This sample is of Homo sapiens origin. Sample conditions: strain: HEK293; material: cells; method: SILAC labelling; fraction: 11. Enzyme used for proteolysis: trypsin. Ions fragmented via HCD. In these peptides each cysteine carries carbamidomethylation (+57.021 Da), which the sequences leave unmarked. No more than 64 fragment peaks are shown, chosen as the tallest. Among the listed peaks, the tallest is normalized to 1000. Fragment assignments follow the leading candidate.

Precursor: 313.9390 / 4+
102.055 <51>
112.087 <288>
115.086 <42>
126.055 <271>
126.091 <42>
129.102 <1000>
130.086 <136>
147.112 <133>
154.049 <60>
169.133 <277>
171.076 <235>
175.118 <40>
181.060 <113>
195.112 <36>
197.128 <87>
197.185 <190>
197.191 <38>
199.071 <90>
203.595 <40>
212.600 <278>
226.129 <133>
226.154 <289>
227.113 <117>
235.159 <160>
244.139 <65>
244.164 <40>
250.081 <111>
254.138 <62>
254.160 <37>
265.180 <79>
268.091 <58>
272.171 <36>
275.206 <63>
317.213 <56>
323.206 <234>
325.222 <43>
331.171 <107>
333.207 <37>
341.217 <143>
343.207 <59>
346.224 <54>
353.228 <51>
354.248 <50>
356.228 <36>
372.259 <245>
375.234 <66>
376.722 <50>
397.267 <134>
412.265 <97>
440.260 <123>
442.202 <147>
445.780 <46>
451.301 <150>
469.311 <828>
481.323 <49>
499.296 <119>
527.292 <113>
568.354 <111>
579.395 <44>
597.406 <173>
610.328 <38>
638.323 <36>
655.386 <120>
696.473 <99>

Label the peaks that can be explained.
{"y_1": 147.112, "y_2": 275.206, "y_3": 372.259, "y_4": 469.311, "y_4(2+)": 235.159, "y_5": 597.406, "y_6": 696.473, "y_7(2+)": 397.267, "y_7(3+)": 265.180, "y_8(3+)": 317.213, "y_9(3+)": 346.224, "y_10(3+)": 375.234, "y_1-18": 129.102, "y_1-17": 130.086, "y_3-18": 354.248, "y_4-18": 451.301, "b_2-18": 199.071, "b_4-18": 442.202, "b_6-18": 638.323, "a_1": 102.055, "KPP internal": 323.206, "PVK internal": 325.222, "SSR internal": 331.171, "RPV internal": 353.228, "SRPV internal": 440.260, "RPVK internal": 481.323, "R-17 immonium": 112.087}

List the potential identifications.
1. ESSRPVKPPKK (prob. 99%)